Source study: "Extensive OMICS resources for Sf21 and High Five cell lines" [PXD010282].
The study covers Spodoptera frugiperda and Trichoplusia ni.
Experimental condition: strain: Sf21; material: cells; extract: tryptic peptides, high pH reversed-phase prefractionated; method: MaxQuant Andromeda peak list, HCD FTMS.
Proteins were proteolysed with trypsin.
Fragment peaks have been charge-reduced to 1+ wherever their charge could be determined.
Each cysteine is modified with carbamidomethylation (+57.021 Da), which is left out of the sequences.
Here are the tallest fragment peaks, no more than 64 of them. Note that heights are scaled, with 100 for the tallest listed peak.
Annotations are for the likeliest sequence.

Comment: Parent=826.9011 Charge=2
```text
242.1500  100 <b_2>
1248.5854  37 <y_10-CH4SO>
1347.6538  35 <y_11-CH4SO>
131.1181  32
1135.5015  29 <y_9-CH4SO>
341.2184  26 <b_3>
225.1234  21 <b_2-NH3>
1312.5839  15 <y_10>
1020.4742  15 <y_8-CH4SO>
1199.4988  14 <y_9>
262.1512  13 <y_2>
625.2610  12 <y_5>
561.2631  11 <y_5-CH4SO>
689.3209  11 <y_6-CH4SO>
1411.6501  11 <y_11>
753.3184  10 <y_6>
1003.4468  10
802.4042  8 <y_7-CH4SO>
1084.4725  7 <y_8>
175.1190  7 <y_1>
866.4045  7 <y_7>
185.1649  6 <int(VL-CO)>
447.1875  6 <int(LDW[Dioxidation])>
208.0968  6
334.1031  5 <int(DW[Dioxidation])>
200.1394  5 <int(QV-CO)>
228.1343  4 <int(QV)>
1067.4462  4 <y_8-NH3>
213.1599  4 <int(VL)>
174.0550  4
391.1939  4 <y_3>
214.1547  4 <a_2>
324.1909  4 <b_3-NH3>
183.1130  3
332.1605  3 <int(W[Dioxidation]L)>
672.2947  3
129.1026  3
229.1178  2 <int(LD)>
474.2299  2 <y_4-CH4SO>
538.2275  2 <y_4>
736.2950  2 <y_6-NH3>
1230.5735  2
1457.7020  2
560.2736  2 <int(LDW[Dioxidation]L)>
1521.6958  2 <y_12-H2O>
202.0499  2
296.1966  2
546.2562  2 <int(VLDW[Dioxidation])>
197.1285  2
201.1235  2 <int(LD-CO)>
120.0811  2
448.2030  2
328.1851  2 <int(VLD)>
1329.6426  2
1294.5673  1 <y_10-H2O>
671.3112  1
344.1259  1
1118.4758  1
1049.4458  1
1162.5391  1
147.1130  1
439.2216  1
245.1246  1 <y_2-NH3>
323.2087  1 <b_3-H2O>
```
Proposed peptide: LQVLDW[Dioxidation]LQSM[Oxidation]ESR
Confidence in the match: strong, 90%
Also possible: none
PTMs: dioxidation on W6 and oxidation on M10
Elemental formula: C70H113N19O25S
Calculated monoisotopic mass: 1651.7876 Da
Precursor error: +0.0 ppm
Bonds covered: 11 of 12
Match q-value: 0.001